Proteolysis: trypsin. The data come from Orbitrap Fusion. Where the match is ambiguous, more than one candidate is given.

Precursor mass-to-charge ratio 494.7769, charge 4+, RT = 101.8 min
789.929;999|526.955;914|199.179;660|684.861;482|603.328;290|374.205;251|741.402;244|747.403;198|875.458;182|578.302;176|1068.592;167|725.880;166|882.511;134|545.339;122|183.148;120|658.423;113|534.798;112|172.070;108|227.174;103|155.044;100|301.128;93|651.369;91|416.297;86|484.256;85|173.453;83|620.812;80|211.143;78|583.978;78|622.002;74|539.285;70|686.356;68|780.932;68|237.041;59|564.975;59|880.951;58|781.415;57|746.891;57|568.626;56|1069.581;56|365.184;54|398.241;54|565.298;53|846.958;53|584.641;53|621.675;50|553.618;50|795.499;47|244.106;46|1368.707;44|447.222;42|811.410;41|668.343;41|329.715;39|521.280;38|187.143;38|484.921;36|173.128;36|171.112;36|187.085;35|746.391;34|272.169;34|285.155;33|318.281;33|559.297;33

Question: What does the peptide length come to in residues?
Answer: Length: 16 residues.

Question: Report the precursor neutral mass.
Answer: In daltons, 1975.078, from (m/z − 1.00728) × 4.

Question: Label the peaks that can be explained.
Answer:
416.297: y3
545.339: y4
658.423: y5
329.715: y5++
882.511: y7
1068.592: y8
534.798: y8++
603.328: y9++
1368.707: y10
684.861: y10++
741.402: y11++
789.929: y12++
526.955: y12+++
846.958: y13++
564.975: y13+++
875.458: y14++
583.978: y14+++
621.675: y15+++
227.174: b2
398.241: b4
780.932: y12-H2O++
781.415: y12-NH3++
539.285: b9-NH3++
199.179: a2
171.112: int IG
172.070: int GN
183.148: int PL-CO
211.143: int PL
285.155: int IGN
301.128: int YH
374.205: int PLY

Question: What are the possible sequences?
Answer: LIGNPLYHWSHLELRK
Probability: 0.99
Other contenders: none close

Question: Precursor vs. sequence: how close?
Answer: Expected m/z 494.7771; deviation -0.4 ppm.

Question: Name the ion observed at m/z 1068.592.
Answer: At m/z 1068.592: y8, corresponding to the last 8 residues (WSHLELRK), charge 1+.

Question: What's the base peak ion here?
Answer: m/z 789.929 is identified as y12++, representing the last 12 residues (PLYHWSHLELRK), charge 2+.